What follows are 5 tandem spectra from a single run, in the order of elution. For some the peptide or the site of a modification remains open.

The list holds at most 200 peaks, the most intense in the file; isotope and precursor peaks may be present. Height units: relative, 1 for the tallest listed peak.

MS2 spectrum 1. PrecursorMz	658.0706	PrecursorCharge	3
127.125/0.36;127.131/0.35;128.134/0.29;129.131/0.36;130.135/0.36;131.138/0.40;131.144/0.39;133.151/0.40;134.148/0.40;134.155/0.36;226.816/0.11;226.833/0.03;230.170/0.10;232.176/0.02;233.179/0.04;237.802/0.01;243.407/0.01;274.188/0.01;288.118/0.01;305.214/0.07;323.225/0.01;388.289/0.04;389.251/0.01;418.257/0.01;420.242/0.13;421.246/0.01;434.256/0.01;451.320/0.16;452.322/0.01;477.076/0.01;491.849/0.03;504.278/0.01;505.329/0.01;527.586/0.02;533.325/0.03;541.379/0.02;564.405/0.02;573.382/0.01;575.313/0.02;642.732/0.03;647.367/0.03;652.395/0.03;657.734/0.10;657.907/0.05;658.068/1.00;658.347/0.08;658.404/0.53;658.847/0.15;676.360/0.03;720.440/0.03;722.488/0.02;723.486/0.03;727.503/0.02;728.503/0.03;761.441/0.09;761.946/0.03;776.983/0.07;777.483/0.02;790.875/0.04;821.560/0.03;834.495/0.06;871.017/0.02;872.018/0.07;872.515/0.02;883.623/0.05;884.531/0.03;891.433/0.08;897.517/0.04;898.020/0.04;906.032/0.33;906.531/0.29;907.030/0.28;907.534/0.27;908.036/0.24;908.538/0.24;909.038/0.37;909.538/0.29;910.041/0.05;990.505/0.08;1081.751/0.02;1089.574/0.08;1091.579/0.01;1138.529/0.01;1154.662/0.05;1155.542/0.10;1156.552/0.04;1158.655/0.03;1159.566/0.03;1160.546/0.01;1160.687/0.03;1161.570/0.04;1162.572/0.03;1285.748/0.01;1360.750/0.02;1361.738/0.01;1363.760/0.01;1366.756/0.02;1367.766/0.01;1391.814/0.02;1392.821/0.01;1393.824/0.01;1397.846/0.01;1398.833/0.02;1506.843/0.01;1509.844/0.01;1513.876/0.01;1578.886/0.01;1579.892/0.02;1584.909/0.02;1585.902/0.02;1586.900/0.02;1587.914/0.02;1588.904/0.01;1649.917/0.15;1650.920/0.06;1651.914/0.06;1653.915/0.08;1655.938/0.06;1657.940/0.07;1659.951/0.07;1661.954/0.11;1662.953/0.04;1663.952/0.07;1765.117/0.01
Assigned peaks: y1 451.320 | y2 883.623 | y3 2+ 491.849 | y4 1081.751 | y4 2+ 541.379 | y7 2+ 720.440 | y8 2+ 776.983 | b1 420.242 | b2 533.325 | b3 647.367 | b5 891.433 | b6 990.505 | b7 1089.574 | b8 2+ 761.441 | a2 505.329 | parent-NH3 3+ 652.395 | parent 3+ 658.068 | intact tag 305.214 | reporter 127.125 | reporter 127.131 | reporter 128.134 | reporter 129.131 | reporter 130.135 | reporter 131.138 | reporter 131.144 | reporter 133.151 | reporter 134.148 | reporter 134.155 | b1 iso1 421.246 | y1 iso1 452.322 | parent 3+ iso1 658.404 | b8 2+ iso1 761.946 | y8 2+ iso1 777.483
Assignment: (+304.21)-DLNS(+27.99)EVVK(+304.21)K(+304.21)
Certainty: probable, 90%
PTMs: a TMTpro tag on the N-terminus, formylation on S4, a TMTpro tag on K8 and a TMTpro tag on K9
Theoretical neutral mass: 1971.1822 Da
Explained intensity: 54%
Bond coverage: 7 of 8
Neutral mass: 1971.190 Da
Stretches of unproven order: S4-E5

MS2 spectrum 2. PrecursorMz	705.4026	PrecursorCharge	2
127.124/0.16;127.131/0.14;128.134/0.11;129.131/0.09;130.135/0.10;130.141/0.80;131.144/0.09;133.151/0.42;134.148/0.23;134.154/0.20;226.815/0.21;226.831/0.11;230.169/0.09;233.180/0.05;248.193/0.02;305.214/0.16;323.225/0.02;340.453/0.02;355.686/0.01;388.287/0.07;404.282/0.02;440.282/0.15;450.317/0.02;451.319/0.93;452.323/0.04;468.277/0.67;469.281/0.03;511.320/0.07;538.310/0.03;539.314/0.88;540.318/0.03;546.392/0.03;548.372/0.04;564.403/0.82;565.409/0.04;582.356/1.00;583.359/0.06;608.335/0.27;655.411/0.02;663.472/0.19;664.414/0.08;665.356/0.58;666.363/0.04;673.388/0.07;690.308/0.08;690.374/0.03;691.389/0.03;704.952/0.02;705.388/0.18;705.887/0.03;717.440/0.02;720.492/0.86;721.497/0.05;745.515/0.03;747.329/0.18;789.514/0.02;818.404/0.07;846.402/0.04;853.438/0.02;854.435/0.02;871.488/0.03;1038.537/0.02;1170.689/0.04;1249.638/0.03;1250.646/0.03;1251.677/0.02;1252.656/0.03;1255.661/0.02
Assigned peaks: y1 451.319 | y2 564.403 | y3 663.472 | y4 720.492 | y5 871.488 | b1 468.277 | b2 539.314 | b3 690.308 | b4 747.329 | b5 846.402 | y2-H2O 546.392 | a1 440.282 | a2 511.320 | a5 818.404 | intact tag 305.214 | reporter 127.124 | reporter 127.131 | reporter 128.134 | reporter 129.131 | reporter 130.135 | reporter 130.141 | reporter 131.144 | reporter 133.151 | reporter 134.148 | reporter 134.154 | y1 iso1 452.323 | b1 iso1 469.281 | b2 iso1 540.318 | y2 iso1 565.409 | y4 iso1 721.497
Assignment: (+304.21)-YAC(+47.98)GVIK(+304.21)
Certainty: probable, 90%
PTMs: a TMTpro tag on the N-terminus, trioxidation on C3 and a TMTpro tag on K7
Theoretical neutral mass: 1408.7881 Da
Explained intensity: 69%
Bond coverage: 6 of 6
Neutral mass: 1408.791 Da
Stretches of unproven order: none

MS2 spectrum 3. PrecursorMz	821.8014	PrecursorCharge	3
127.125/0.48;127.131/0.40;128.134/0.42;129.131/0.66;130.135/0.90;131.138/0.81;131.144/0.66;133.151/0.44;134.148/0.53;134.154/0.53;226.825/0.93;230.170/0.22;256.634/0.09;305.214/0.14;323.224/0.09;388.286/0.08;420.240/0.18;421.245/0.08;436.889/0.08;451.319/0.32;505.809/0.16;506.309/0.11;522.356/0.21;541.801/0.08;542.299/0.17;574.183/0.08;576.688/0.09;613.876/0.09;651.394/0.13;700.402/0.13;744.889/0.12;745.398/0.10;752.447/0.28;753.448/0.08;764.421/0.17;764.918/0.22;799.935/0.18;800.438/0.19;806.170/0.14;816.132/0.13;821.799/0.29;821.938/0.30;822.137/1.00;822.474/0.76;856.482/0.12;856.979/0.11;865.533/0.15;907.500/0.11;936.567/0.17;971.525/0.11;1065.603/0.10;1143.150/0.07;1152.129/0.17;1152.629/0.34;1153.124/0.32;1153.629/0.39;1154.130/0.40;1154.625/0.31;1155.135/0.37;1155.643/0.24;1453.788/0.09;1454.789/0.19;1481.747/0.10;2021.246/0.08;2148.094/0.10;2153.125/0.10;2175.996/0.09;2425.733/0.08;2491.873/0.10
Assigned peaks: y1 451.319 | y2 522.356 | y3 651.394 | y4 752.447 | y5 865.533 | y6 936.567 | y7 1065.603 | y10 1453.788 | b1 420.240 | b4 2+ 505.809 | b8 2+ 764.421 | b9 2+ 799.935 | b10 2+ 856.482 | b12 2+ 971.525 | parent-NH3 3+ 816.132 | parent 3+ 821.799 | intact tag 305.214 | reporter 127.125 | reporter 127.131 | reporter 128.134 | reporter 129.131 | reporter 130.135 | reporter 131.138 | reporter 131.144 | reporter 133.151 | reporter 134.148 | reporter 134.154 | b1 iso1 421.245 | b4 2+ iso1 506.309 | y4 iso1 753.448 | b8 2+ iso1 764.918 | b9 2+ iso1 800.438 | b10 2+ iso1 856.979
Assignment: (+304.21)-DTGK(+304.21)PTW(+3.99)EALTEAK(+304.21)
Certainty: probable, 85%
PTMs: a TMTpro tag on the N-terminus, a TMTpro tag on K4, oxidation to kynurenine on W7 and a TMTpro tag on K14
Theoretical neutral mass: 2462.3838 Da
Explained intensity: 54%
Bond coverage: 9 of 13
Neutral mass: 2462.382 Da
Stretches of unproven order: T2-K4, P5-W7

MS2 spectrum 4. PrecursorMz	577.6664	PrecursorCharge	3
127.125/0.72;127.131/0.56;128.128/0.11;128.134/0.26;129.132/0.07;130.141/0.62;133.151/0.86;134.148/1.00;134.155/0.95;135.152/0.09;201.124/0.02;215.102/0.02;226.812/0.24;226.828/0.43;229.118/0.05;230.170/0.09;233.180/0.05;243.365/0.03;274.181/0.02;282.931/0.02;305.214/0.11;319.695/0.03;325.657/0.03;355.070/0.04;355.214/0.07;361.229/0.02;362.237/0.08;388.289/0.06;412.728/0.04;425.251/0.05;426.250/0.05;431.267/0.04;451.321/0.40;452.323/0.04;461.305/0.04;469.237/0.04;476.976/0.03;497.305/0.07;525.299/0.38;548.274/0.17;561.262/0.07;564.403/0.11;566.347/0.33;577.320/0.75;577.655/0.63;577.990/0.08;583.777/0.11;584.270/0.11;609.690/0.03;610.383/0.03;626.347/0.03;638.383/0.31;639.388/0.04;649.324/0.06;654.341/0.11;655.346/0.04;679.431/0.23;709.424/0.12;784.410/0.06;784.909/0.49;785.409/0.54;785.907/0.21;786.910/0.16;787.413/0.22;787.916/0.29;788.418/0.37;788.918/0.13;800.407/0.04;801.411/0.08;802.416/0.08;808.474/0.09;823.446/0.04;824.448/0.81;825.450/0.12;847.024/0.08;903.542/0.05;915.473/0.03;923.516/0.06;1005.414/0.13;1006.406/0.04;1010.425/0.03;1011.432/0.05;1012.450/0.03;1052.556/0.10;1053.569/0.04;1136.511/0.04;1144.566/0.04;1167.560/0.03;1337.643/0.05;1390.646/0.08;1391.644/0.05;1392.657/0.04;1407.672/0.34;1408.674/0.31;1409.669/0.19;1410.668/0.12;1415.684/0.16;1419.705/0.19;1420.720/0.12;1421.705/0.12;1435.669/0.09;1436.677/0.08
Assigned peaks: y1 451.321 | y2 566.347 | y3 679.431 | y4 808.474 | b1 362.237 | b2 525.299 | b3 638.383 | b4 709.424 | b5 824.448 | b6 923.516 | b7 1052.556 | a2 497.305 | a3 610.383 | intact tag 305.214 | reporter 127.125 | reporter 127.131 | reporter 128.128 | reporter 128.134 | reporter 129.132 | reporter 130.141 | reporter 133.151 | reporter 134.148 | reporter 134.155 | reporter 135.152 | y1 iso1 452.323 | b3 iso1 639.388 | b5 iso1 825.450
Assignment: (+304.21)-GYLADVELS(+27.99)K(+304.21)
Certainty: probable, 90%
PTMs: a TMTpro tag on the N-terminus, formylation on S9 and a TMTpro tag on K10
Theoretical neutral mass: 1729.9747 Da
Explained intensity: 49%
Bond coverage: 9 of 9
Neutral mass: 1729.977 Da
Stretches of unproven order: none

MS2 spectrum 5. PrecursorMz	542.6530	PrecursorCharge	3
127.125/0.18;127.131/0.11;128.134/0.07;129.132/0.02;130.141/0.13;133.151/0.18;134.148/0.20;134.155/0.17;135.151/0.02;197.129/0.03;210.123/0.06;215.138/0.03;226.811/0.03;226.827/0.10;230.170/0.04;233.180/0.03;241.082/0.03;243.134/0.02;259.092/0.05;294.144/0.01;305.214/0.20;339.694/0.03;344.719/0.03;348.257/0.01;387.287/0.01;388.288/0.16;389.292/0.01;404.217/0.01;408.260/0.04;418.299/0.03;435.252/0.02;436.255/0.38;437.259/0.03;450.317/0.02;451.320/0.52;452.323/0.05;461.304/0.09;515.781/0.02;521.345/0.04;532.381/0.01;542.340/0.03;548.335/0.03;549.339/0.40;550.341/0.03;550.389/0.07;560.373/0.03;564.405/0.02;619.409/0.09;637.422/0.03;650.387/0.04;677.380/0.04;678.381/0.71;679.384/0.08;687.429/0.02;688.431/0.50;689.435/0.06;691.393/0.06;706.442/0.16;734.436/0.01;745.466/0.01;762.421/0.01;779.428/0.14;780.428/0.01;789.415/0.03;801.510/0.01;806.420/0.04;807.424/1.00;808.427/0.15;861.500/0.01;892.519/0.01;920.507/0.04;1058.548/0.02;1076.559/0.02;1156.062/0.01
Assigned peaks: y1 451.320 | y2 550.389 | y3 637.422 | y4 706.442 | b1 436.255 | b2 549.339 | b3 678.381 | b4 807.424 | b5 920.507 | b7 1076.559 | y2-H2O 532.381 | y3-H2O 619.409 | y4-H2O 688.431 | y4-H2O 2+ 344.719 | y5-H2O 801.510 | b4-H2O 789.415 | b7-H2O 1058.548 | a1 408.260 | a2 521.345 | a3 650.387 | a4 779.428 | a5 892.519 | int. LE-CO 215.138 | int. EE-H2O 241.082 | int. LE 243.134 | int. EE 259.092 | intact tag 305.214 | reporter 127.125 | reporter 127.131 | reporter 128.134 | reporter 129.132 | reporter 130.141 | reporter 133.151 | reporter 134.148 | reporter 134.155 | reporter 135.151 | b1 iso1 437.259 | y1 iso1 452.323 | b2 iso1 550.341 | b3 iso1 679.384 | y4-H2O iso1 689.435 | a4 iso1 780.428 | b4 iso1 808.427
Assignment: (+304.21)-MLEEIS(-18.01)SVK(+304.21)
Certainty: favoured, 70%
Lower-ranked matches: (+304.21)-MLEEISS(-18.01)VK(+304.21) (outside chance, 20%)
Positional isomers that this scan does not fully resolve.
Neutral mass: 1624.937 Da

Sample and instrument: The protein sample was treated with trypsin for digestion. The measurements were made on Orbitrap Fusion Lumos.